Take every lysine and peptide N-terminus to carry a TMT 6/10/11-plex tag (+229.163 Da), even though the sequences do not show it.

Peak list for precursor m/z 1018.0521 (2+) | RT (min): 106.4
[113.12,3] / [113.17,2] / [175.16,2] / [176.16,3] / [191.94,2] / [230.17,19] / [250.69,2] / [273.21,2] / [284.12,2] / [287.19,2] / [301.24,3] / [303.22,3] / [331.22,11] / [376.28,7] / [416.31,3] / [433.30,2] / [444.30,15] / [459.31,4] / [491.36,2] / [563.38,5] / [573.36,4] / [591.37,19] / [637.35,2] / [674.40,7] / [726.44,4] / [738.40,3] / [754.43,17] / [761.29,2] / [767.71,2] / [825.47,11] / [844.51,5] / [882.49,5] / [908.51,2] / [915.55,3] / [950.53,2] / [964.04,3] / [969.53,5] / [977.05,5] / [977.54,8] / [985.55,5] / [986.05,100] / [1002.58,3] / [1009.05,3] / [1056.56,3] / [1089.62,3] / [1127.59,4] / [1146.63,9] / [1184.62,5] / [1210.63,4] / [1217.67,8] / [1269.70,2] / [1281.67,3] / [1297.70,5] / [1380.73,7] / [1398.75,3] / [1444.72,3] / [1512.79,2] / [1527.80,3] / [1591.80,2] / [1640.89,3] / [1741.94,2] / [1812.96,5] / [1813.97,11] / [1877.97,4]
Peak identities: [(376.28, "y1 +K"), (637.35, "y3 +NM[Oxidation]"), (738.40, "y4 +T"), (908.51, "y6 +GI"), (1210.63, "y10"), (1281.67, "y11 +A"), (1444.72, "y12 +Y"), (1591.80, "y13 +F"), (331.22, "b1 +T"), (444.30, "b2 +L"), (591.37, "b3 +F"), (754.43, "b4 +Y"), (825.47, "b5 +A"), (882.49, "b6 +G"), (969.53, "b7 +S"), (1056.56, "b8 +S"), (1127.59, "b9 +A"), (1184.62, "b10 +G"), (1297.70, "b11 +I"), (1398.75, "b12 +T"), (1512.79, "b13 +N"), (459.31, "y2-CH4SO"), (674.40, "y4-CH4SO"), (844.51, "y6-CH4SO"), (915.55, "y7-CH4SO"), (1002.58, "y8-CH4SO"), (1089.62, "y9-CH4SO"), (1146.63, "y10-CH4SO"), (1217.67, "y11-CH4SO"), (1527.80, "y13-CH4SO"), (1640.89, "y14-CH4SO"), (573.36, "b3-H2O"), (1380.73, "b12-H2O"), (303.22, "a1"), (416.31, "a2"), (563.38, "a3"), (726.44, "a4"), (1269.70, "a11"), (986.05, "precursor-CH4SO 2+"), (1009.05, "precursor-H2O 2+"), (230.17, "intact tag")]
First choice: TLFYAGSSAGITNM[Oxidation]K
Probability: 0.99
Close rivals: -
PTMs: oxidation on M14
Molecular formula: C85[13C]8H149N19[15N]2O27S
Error: +1.7 ppm
Intensity explained: 81%
Cleavages seen: 14 of 14
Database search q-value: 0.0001
Neutral mass: 2034.090 Da
Order taken from the database: none

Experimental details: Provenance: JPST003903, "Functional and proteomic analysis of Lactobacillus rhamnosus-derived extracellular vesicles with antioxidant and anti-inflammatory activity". Sample origin: Lacticaseibacillus rhamnosus. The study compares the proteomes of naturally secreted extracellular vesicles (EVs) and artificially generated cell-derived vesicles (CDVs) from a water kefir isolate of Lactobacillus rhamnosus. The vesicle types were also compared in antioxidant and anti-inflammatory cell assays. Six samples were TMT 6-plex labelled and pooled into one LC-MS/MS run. Sample details: strain: BS-Pro-8 (KCTC 15876BP); material: bacterial vesicles (extracellular vesicles and cell-derived vesicles, pooled); method: TMT 6-plex, nano-LC C18, Orbitrap Exploris 480; tmt channels: extracellular vesicles and cell-derived vesicles. Enzyme used for proteolysis: trypsin. Fragmentation used: HCD.